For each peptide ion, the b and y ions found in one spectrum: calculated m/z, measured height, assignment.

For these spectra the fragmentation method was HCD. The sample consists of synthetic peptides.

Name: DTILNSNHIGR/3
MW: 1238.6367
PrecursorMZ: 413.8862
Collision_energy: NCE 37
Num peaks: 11
175.119 100 y1
217.082 11 b2
232.140 28 y2
241.645 7 y4++
345.224 22 y3
399.204 8 y7++
455.746 8 y8++
482.283 24 y4
596.326 11 y5
683.358 30 y6
797.401 34 y7

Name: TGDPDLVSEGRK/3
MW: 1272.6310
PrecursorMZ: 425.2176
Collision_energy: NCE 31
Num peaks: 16
147.113 20 y1
159.076 29 b2
274.103 21 b3
288.659 9 y5++
338.193 6 y6++
360.235 16 y3
394.735 5 y7++
486.183 9 b5
489.278 16 y4
500.775 67 y9++
558.288 13 y10++
576.310 100 y5
586.799 15 y11++
599.267 19 b6
675.378 45 y6
788.462 21 y7

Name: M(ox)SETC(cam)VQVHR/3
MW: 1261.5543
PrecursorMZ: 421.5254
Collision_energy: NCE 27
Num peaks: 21
156.593 7 y2++
175.119 40 y1
206.127 7 y3++
235.075 13 b2
270.156 6 y4++
312.178 63 y2
319.690 19 y5++
364.117 9 b3
399.706 35 y6++
411.246 93 y3
450.229 43 y7++
465.165 9 b4
514.751 10 y8++
539.305 100 y4
558.267 15 y9++
625.196 10 b5
638.373 34 y5
724.264 2 b6
798.404 16 y6
899.452 10 y7
951.391 1 b8

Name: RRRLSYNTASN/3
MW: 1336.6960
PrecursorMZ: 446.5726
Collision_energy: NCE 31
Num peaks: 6
133.061 100 y1
220.093 38 y2
473.770 36 b7++
524.294 29 b8++
559.812 64 b9++
603.329 15 b10++